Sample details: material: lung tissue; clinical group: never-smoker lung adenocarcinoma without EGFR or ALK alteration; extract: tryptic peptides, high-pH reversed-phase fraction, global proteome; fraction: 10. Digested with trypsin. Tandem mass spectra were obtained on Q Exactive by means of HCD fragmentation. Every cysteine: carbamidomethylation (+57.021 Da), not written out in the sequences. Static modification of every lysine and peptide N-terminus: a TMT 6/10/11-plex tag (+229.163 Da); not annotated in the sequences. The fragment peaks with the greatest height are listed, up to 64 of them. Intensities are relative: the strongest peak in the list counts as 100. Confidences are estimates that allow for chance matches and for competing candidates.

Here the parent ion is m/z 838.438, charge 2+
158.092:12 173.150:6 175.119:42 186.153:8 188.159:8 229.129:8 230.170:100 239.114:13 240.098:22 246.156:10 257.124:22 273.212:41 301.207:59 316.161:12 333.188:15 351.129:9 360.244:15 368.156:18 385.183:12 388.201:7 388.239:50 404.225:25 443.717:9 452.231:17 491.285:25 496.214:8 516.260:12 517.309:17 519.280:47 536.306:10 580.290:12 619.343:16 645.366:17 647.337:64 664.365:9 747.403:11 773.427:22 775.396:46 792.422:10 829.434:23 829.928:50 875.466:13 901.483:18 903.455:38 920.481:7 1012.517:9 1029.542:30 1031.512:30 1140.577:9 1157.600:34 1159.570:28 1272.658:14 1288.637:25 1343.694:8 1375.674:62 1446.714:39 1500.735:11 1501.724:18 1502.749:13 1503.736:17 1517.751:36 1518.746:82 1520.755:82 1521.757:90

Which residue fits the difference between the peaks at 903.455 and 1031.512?
Gap of 128.057 observed, consistent with residue mass 128.059 for glutamine (Q).

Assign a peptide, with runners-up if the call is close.
ASMQQQQQLASAR
How sure: confident, 99%

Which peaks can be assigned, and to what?
175.119: y1, 246.156: y2, 333.188: y3, 404.225: y4, 517.309: y5, 645.366: y6, 773.427: y7, 901.483: y8, 1029.542: y9, 1157.600: y10, 1288.637: y11, 1375.674: y12, 301.207: b1, 388.239: b2, 519.280: b3, 647.337: b4, 775.396: b5, 903.455: b6, 1031.512: b7, 1159.570: b8, 1272.658: b9, 1343.694: b10, 158.092: y1-NH3, 229.129: y2-NH3, 316.161: y3-NH3, 1012.517: y9-NH3, 1140.577: y10-NH3, 273.212: a1, 360.244: a2, 491.285: a3, 619.343: a4, 747.403: a5, 829.434: parent-H2O++, 829.928: parent-NH3++, 257.124: internal-QQ, 385.183: internal-QQQ, 230.170: tag ion

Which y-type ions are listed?
y1, y2, y3, y4, y5, y6, y7, y8, y9, y10, y11 and y12.